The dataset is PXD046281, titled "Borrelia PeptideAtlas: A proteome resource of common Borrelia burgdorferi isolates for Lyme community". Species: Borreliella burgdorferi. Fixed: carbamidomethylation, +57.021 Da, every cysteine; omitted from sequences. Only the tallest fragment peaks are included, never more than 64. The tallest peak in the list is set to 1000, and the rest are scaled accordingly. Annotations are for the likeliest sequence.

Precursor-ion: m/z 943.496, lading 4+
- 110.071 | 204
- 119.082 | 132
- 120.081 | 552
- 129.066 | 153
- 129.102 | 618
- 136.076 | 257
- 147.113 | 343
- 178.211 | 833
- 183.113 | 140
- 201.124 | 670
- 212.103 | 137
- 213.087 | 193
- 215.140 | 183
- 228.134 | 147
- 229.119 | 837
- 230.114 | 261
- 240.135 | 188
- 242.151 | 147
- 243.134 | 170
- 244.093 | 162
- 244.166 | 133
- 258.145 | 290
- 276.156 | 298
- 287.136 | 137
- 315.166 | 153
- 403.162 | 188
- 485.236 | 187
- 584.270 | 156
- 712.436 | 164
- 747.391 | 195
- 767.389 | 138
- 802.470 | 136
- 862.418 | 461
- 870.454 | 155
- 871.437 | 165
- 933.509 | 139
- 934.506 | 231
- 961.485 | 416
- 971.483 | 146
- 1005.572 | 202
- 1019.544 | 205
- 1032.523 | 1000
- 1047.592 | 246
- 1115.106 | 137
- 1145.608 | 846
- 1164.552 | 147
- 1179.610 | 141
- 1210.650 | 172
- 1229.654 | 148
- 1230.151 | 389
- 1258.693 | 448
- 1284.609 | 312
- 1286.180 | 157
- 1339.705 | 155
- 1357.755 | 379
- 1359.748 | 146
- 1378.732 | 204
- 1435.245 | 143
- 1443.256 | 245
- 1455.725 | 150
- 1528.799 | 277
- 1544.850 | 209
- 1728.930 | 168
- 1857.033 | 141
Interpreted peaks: no assignments
Candidates, best first: not identified
Measured neutral mass: 3769.955 Da